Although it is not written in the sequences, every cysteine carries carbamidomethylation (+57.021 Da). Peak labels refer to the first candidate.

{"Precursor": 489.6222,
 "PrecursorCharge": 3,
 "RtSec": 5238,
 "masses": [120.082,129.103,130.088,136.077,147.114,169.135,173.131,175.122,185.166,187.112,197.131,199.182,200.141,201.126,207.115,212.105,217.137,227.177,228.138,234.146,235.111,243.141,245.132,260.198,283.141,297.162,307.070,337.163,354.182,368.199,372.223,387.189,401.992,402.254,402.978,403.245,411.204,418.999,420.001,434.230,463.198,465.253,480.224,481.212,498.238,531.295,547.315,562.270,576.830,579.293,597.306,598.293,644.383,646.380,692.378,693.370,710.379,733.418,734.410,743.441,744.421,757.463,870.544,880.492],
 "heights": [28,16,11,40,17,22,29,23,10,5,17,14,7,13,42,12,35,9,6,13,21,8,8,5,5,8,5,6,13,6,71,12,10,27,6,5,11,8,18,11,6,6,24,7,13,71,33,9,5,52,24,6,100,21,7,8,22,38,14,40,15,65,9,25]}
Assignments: 644.383 (y5), 531.295 (y4), 757.463 (y6), 579.293 (b7-H2O), 402.254 (y3), 480.224 (b6-H2O), 597.306 (b7), 175.122 (y1), 710.379 (b8), 354.182 (b4), 498.238 (b6), 212.105 (b2), 411.204 (b5), 870.544 (y7), 297.162 (internal-PAAG), 693.370 (b8-NH3), 692.378 (b8-H2O), 481.212 (b6-NH3), 283.141 (b3)
Rank 1: NPAAGSVILLENLR - almost certain
Modified residues: none | Formula: C64H111N19O20 | Theoretical neutral mass: 1465.8253 Da | Precursor error: +13.3 ppm | Intensity explained: 40% | Cleavages seen: 11 of 13 | Protein match: Phosphoglycerate kinase 1 (PGK1, P00558) | Order not shown by the fragments: N1-P2, N12-L13

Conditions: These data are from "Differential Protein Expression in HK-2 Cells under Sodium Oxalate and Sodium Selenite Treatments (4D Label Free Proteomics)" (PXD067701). Biological source: Homo sapiens. Recorded for this sample: strain: HK-2; material: cells. Protease: trypsin. Spectra were acquired by HCD fragmentation; the instrument was Q Exactive.